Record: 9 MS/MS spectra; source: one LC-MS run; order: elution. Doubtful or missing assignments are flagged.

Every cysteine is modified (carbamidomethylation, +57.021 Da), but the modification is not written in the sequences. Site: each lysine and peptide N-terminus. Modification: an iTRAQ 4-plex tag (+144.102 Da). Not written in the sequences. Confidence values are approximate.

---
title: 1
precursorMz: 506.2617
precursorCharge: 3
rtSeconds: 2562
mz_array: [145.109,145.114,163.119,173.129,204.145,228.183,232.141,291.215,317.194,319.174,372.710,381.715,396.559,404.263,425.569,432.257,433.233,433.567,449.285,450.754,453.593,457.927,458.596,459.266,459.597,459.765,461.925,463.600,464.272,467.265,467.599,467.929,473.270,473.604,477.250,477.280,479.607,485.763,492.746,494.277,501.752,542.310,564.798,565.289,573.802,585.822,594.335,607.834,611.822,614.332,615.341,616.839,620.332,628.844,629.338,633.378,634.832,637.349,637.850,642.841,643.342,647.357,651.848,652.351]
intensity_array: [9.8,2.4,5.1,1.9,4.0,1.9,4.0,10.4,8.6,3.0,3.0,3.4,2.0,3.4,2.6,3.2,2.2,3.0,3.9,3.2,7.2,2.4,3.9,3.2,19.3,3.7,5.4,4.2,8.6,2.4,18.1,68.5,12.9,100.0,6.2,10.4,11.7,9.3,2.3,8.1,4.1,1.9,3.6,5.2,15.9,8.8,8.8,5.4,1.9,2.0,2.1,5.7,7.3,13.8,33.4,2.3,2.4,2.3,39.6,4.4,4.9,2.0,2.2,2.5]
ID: SSLS[+79.9663]RERGEK (near certain, 99%)
Chemical formula: C53[13C]6H106N19[15N]2O23P; Precursor error: -1.1 ppm; Cleavages seen: 8 of 9; Taxon: Mus musculus
Annotation: 291.215 [y1], 477.280 [y3], 633.378 [y4], 317.194 [y4 2+], 381.715 [y5 2+], 459.765 [y6 2+], 232.141 [b1], 319.174 [b2], 432.257 [b3], 459.266 [y3-H2O], 372.710 [y5-H2O 2+], 494.277 [y7-H3PO4 2+], 594.335 [y9-H3PO4 2+], 564.798 [b9-H3PO4 2+], 204.145 [a1], 404.263 [a3], 473.604 [precursor-H3PO4 3+], 145.109 [tag ion]

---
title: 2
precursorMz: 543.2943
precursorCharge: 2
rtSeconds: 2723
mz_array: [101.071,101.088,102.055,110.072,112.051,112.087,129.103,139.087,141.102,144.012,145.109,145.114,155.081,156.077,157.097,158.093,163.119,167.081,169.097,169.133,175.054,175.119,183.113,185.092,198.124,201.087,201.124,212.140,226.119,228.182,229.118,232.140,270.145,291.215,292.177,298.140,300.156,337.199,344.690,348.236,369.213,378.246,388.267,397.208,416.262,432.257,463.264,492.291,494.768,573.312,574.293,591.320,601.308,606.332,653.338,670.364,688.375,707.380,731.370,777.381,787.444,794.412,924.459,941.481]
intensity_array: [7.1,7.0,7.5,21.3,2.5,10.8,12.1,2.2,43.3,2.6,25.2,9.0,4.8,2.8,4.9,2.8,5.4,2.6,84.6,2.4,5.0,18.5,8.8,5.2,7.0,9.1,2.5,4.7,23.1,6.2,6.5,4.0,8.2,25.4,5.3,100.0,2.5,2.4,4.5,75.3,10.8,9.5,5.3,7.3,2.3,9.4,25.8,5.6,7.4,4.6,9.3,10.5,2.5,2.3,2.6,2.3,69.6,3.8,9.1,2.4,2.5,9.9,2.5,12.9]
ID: FSTNNSK (very likely, 90%)
Chemical formula: C41[13C]6H76N12[15N]2O15; Precursor error: -1.5 ppm; Cleavages seen: 6 of 6; Taxon: Mus musculus
Annotation: 291.215 [y1], 378.246 [y2], 492.291 [y3], 606.332 [y4], 707.380 [y5], 794.412 [y6], 292.177 [b1], 777.381 [y6-NH3], 145.109 [tag ion]

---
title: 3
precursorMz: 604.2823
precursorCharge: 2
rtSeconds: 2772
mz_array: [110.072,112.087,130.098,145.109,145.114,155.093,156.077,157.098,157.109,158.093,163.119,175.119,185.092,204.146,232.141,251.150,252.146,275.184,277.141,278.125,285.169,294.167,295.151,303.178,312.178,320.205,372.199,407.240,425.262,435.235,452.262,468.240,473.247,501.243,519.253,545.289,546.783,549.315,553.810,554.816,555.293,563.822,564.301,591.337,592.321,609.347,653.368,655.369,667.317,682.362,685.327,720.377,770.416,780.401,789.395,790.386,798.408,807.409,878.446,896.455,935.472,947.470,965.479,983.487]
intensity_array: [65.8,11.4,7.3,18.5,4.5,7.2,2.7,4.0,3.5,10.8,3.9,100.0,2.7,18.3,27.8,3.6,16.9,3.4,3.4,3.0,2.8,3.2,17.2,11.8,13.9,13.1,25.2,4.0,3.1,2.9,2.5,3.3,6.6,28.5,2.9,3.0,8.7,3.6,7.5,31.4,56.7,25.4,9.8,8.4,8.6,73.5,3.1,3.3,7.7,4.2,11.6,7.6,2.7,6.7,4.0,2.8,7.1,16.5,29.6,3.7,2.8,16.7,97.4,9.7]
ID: SAS[+79.9663]EPSLHR (near certain, 99%)
Chemical formula: C44[13C]3H79N15[15N]O19P; Precursor error: -1.3 ppm; Cleavages seen: 6 of 8
Annotation: 175.119 [y1], 312.178 [y2], 425.262 [y3], 609.347 [y5], 232.141 [b1], 303.178 [b2], 157.109 [y1-H2O], 158.093 [y1-NH3], 294.167 [y2-H2O], 295.151 [y2-NH3], 591.337 [y5-H2O], 592.321 [y5-NH3], 720.377 [y6-H2O], 807.409 [y7-H3PO4], 878.446 [y8-H3PO4], 285.169 [b2-H2O], 372.199 [b3-H3PO4], 501.243 [b4-H3PO4], 685.327 [b6-H3PO4], 798.408 [b7-H3PO4], 935.472 [b8-H3PO4], 468.240 [b8-H3PO4 2+], 204.146 [a1], 275.184 [a2], 555.293 [precursor-H3PO4 2+], 157.098 [int(PS-CO)], 185.092 [int(PS)], 251.150 [int(LH)], 435.235 [int(PSLH)], 110.072 [H immonium], 112.087 [R-NH3 immonium], 145.109 [tag ion]

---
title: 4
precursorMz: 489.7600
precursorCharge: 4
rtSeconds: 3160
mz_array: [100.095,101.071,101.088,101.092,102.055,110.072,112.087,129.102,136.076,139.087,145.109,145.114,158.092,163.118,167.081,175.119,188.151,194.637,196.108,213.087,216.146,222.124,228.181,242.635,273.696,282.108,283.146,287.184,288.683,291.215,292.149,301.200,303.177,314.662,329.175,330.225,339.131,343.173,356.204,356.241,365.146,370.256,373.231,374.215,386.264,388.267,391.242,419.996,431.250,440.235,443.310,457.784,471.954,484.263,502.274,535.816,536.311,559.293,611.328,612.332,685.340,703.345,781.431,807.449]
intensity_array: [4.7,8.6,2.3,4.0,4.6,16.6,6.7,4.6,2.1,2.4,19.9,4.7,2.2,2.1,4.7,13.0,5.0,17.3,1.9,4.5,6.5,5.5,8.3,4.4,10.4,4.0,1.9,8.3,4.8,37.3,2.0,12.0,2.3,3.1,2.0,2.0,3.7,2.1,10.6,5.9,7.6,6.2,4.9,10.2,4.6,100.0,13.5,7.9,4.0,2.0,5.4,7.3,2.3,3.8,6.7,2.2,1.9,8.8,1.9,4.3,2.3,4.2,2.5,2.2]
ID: AASQGSGLKTS[+79.9663]PDPK (toss-up, 55%); AASQGS[+79.9663]GLKTSPDPK (long shot, 35%); AASQGSGLKT[+79.9663]SPDPK (long shot, 10%)
Taxon: Mus musculus
Annotation (best match): 291.215 [y1], 388.267 [y2], 194.637 [y2 2+], 216.146 [b1], 287.184 [b2], 374.215 [b3], 502.274 [b4], 559.293 [b5], 703.345 [b7], 370.256 [y2-H2O], 356.204 [b3-H2O], 484.263 [b4-H2O], 685.340 [b7-H2O], 535.816 [b9-H2O 2+], 536.311 [b9-NH3 2+], 188.151 [a1], 213.087 [int(PD)], 443.310 [int(GLK)], 101.071 [Q immonium], 145.109 [tag ion]

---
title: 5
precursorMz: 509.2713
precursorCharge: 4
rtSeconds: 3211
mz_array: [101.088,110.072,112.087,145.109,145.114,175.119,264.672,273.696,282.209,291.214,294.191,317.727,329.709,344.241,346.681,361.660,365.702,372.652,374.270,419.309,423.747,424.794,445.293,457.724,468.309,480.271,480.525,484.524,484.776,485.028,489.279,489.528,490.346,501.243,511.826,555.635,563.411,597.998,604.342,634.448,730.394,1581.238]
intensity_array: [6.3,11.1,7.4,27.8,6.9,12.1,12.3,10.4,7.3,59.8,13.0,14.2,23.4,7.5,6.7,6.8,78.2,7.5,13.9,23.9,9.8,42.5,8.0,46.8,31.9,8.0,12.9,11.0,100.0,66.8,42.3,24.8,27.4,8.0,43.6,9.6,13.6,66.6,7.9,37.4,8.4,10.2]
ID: LNRSDS[+79.9663]DSSTLAKK (near certain, 98%)
Chemical formula: C73[13C]9H145N23[15N]3O31P; Precursor error: +2.0 ppm; Cleavages seen: 9 of 13; Taxon: Mus musculus
Annotation: 291.214 [y1], 563.411 [y2], 282.209 [y2 2+], 634.448 [y3], 317.727 [y3 2+], 374.270 [y4 2+], 424.794 [y5 2+], 468.309 [y6 2+], 511.826 [y7 2+], 264.672 [b3 2+], 730.394 [b5], 365.702 [b5 2+], 273.696 [y2-NH3 2+], 457.724 [b7-H3PO4 2+], 501.243 [b8-H3PO4 2+], 344.241 [a2], 484.776 [precursor-H3PO4 4+], 112.087 [R-NH3 immonium], 145.109 [tag ion], 485.028 [precursor-H3PO4 4+ iso1]

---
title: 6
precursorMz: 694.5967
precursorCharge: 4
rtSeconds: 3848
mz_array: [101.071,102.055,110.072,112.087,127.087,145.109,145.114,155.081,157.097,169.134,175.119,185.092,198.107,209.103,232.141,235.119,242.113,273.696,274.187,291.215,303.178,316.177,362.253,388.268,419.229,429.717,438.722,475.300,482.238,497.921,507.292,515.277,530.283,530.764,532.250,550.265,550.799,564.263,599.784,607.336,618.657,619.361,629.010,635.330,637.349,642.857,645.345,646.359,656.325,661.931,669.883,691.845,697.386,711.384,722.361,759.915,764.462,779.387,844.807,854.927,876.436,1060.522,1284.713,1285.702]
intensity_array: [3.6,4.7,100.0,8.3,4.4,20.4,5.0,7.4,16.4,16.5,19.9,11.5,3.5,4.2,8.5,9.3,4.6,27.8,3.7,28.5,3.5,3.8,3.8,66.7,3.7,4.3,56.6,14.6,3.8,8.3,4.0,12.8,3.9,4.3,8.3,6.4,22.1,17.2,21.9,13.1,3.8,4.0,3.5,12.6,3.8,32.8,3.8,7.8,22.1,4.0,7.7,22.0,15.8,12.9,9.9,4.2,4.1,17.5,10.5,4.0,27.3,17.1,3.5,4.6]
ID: RHS[+79.9663]ASNLHALAHPVPSPGSCSPK (toss-up, 55%); RHSAS[+79.9663]NLHALAHPVPSPGSCSPK (toss-up, 45%)
Taxon: Mus musculus
Annotation (best match): 291.215 [y1], 388.268 [y2], 475.300 [y3], 635.330 [y4], 722.361 [y5], 779.387 [y6], 876.436 [y7], 438.722 [y7 2+], 482.238 [y8 2+], 1060.522 [y9], 530.764 [y9 2+], 564.263 [b8 2+], 599.784 [b9 2+], 656.325 [b10 2+], 691.845 [b11 2+], 274.187 [y1-NH3], 429.717 [y7-H2O 2+], 507.292 [b3-H3PO4], 515.277 [b8-H3PO4 2+], 550.799 [b9-H3PO4 2+], 607.336 [b10-H3PO4 2+], 1284.713 [b11-H3PO4], 642.857 [b11-H3PO4 2+], 711.384 [b12-H3PO4 2+], 759.915 [b13-H3PO4 2+], 127.087 [int(PG-CO)], 155.081 [int(PG)], 157.097 [int(PS-CO)], 185.092 [int(PS)], 209.103 [int(HA)], 235.119 [int(HP)], 242.113 [int(SPG)], 110.072 [H immonium], 112.087 [R-NH3 immonium], 145.109 [tag ion]

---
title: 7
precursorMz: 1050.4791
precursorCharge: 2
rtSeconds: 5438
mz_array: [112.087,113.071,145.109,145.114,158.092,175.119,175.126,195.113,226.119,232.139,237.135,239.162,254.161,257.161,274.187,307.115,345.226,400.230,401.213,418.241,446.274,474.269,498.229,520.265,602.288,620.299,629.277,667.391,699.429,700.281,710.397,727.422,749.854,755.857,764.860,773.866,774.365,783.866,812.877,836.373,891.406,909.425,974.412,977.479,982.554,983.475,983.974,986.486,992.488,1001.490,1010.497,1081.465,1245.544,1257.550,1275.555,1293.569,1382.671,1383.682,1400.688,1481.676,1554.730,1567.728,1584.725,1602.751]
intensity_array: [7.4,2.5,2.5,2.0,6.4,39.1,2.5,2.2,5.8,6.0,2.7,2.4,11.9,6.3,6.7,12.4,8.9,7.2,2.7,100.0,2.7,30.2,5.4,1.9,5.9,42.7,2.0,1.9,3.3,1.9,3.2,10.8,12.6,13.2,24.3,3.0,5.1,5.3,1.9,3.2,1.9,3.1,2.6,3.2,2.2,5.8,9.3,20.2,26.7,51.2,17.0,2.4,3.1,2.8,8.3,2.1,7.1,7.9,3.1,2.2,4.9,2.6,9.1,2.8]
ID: SLEPRPWSS[+79.9663]TDSDGSVR (toss-up, 50%); SLEPRPWS[+79.9663]STDSDGSVR (toss-up, 45%)
Taxon: Mus musculus
Annotation (best match): 175.119 [y1], 274.187 [y2], 418.241 [y4], 620.299 [y6], 836.373 [y8], 232.139 [b1], 345.226 [b2], 474.269 [b3], 727.422 [b5], 158.092 [y1-NH3], 257.161 [y2-NH3], 400.230 [y4-H2O], 401.213 [y4-NH3], 602.288 [y6-H2O], 1275.555 [y12-H3PO4], 764.860 [y14-H3PO4 2+], 710.397 [b5-NH3], 1382.671 [b11-H3PO4], 446.274 [a3], 699.429 [a5], 1001.490 [precursor-H3PO4 2+], 254.161 [int(PR)], 112.087 [R-NH3 immonium], 145.109 [tag ion], 1383.682 [b11-H3PO4 iso1]

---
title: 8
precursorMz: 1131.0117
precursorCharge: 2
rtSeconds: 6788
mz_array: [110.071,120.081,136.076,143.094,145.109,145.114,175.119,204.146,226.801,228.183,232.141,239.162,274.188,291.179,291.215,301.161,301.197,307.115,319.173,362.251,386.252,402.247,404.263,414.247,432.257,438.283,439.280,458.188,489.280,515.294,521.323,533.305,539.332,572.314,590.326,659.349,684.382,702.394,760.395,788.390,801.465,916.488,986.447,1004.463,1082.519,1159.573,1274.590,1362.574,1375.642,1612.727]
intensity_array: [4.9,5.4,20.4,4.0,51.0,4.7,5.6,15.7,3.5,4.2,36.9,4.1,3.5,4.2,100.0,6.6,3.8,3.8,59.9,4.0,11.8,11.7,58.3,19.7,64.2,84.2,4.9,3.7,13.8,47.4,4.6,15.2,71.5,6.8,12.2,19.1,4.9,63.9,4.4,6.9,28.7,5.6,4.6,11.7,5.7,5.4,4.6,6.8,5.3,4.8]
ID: SSLTGS[+79.9663]ETDNEDVYTFK (near certain, 98%)
Chemical formula: C88[13C]6H146N21[15N]2O39P; Precursor error: +2.7 ppm; Cleavages seen: 14 of 16; Taxon: Mus musculus
Annotation: 291.215 [y1], 438.283 [y2], 539.332 [y3], 702.394 [y4], 801.465 [y5], 916.488 [y6], 1159.573 [y8], 1274.590 [y9], 1375.642 [y10], 232.141 [b1], 319.173 [b2], 432.257 [b3], 533.305 [b4], 590.326 [b5], 274.188 [y1-NH3], 521.323 [y3-H2O], 684.382 [y4-H2O], 301.161 [b2-H2O], 414.247 [b3-H2O], 515.294 [b4-H2O], 572.314 [b5-H2O], 659.349 [b6-H3PO4], 788.390 [b7-H3PO4], 1004.463 [b9-H3PO4], 1362.574 [b12-H3PO4], 204.146 [a1], 291.179 [a2], 404.263 [a3], 458.188 [int(NEDV)], 120.081 [F immonium], 136.076 [Y immonium], 145.109 [tag ion]

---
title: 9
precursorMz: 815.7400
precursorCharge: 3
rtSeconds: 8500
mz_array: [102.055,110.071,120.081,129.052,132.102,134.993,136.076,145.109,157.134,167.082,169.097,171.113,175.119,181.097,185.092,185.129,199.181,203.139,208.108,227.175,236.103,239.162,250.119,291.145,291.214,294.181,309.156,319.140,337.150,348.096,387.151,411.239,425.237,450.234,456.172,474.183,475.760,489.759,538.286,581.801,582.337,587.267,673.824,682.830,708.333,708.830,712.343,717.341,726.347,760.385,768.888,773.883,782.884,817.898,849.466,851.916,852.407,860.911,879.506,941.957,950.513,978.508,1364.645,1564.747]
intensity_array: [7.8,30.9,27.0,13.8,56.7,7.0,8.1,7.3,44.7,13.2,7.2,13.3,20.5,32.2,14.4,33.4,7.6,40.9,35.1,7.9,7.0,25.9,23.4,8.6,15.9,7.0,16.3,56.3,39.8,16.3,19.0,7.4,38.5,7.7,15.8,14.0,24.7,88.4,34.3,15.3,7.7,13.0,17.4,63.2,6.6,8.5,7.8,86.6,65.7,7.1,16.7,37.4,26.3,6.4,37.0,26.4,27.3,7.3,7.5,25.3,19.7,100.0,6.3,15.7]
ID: KGSSSNEPSSDSLSS[+79.9663]PTLLAL (toss-up, 60%); KGSSSNEPSSDS[+79.9663]LSSPTLLAL (long shot, 25%); KGSSSNEPSSDSLS[+79.9663]SPTLLAL (long shot, 5%)
Taxon: Mus musculus
Annotation (best match): 132.102 [y1], 203.139 [y2], 849.466 [b6], 425.237 [b6 2+], 978.508 [b7], 489.759 [b7 2+], 538.286 [b8 2+], 581.801 [b9 2+], 1364.645 [b11], 682.830 [b11 2+], 726.347 [b12 2+], 782.884 [b13 2+], 185.129 [y2-H2O], 673.824 [b11-H2O 2+], 717.341 [b12-H2O 2+], 773.883 [b13-H2O 2+], 817.898 [b14-NH3 2+], 860.911 [b15-H3PO4 2+], 950.513 [a7], 167.082 [int(PS-H2O)], 185.092 [int(PS)], 199.181 [int(LL-CO)], 227.175 [int(LL)], 387.151 [int(PSSD)], 474.183 [int(PSSDS)], 587.267 [int(PSSDSL)], 102.055 [E immonium], 145.109 [tag ion]

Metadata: Organism(s): Mus musculus. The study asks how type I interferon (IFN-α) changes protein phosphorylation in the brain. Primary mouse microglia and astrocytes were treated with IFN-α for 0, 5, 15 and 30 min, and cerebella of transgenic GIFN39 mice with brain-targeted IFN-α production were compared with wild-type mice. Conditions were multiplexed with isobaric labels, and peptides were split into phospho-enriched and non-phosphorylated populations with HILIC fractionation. Enzyme: trypsin. The mass spectrometer was Q Exactive.